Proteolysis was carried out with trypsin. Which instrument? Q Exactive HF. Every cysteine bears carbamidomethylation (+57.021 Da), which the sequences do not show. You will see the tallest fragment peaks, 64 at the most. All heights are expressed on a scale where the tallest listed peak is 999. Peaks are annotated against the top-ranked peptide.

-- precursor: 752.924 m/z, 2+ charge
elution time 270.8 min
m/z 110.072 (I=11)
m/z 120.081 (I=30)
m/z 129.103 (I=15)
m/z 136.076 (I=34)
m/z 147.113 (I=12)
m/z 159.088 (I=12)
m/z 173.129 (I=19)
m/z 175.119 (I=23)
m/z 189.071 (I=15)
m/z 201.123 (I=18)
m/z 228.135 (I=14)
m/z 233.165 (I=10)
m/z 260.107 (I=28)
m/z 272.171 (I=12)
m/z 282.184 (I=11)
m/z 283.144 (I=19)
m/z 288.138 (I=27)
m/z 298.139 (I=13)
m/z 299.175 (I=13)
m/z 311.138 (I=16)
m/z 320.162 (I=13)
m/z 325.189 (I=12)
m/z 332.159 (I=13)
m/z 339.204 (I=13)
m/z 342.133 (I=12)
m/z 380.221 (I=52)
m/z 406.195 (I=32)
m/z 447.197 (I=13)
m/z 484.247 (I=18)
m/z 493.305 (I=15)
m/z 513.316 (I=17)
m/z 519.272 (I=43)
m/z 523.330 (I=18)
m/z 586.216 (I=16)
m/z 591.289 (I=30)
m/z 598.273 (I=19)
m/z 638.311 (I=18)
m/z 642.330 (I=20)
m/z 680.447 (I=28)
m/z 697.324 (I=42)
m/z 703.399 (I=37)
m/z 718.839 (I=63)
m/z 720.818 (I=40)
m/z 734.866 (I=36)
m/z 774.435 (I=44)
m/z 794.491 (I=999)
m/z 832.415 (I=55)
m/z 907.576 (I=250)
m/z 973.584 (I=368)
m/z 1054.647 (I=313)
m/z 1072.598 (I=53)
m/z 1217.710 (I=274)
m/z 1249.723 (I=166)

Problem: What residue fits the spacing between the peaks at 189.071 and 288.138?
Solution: The interval measures 99.067 and matches valine (V), residue mass 99.068.

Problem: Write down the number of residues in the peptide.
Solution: Length: 14 residues.

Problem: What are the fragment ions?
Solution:
* 175.12 = y(1)
* 272.17 = y(2)
* 513.32 = y(5)
* 794.49 = y(8)
* 907.58 = y(9)
* 1054.65 = y(10)
* 1217.71 = y(11)
* 189.07 = b(2)
* 288.14 = b(3)
* 598.27 = b(5)
* 282.18 = LPA internal
* 283.14 = YF-CO internal
* 311.14 = YF internal
* 320.16 = GVY internal
* 339.20 = PALG internal
* 120.08 = immonium F
* 136.08 = immonium Y

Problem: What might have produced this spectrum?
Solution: MGVYFLPALGIAPR (0.99)

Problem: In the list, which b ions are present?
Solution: b2, b3 and b5.

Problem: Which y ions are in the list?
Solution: y1, y2, y5, y8, y9, y10 and y11.

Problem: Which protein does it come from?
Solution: Nucleolar protein 10 (BN1205_050560, A0A0F7URF4, Toxoplasma gondii), residues 441 to 454.

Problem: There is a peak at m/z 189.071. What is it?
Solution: m/z 189.071, ion b(2), the first 2 residues (MG), charge 1+.